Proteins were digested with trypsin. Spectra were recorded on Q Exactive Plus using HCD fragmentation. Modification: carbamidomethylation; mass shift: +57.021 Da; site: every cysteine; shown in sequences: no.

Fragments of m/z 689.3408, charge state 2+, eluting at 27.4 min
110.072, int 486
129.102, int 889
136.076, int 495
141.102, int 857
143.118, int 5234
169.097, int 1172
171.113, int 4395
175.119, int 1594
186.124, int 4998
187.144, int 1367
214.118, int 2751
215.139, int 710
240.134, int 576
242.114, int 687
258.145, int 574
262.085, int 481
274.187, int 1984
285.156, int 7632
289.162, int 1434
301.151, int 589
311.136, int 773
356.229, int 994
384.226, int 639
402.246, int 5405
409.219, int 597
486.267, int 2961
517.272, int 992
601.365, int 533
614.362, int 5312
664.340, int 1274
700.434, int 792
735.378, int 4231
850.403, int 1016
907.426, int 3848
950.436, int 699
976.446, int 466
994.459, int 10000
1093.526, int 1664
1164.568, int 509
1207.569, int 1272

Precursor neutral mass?
With 1.00728 as the proton mass, (m/z − 1.00728) × 2 = 1376.667 Da.

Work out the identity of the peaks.
175.119 y1 +R
289.162 y3 +GG
402.246 y4 +I
517.272 y5 +D
664.340 y6 +F
735.378 y7 +A
850.403 y8 +D
907.426 y9 +G
994.459 y10 +S
1093.526 y11 +V
1207.569 y12 +N
171.113 b2 +AV
285.156 b3 +N
384.226 b4 +V
143.118 a2
356.229 a4
186.124 internal VN-CO
214.118 internal VN
301.151 internal NVS

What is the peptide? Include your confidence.
AVNVSGDAFDIGGR
Chance of being right: 99%

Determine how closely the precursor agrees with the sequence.
The calculated m/z equals 689.3415; accordingly, the error equals -1.0 ppm.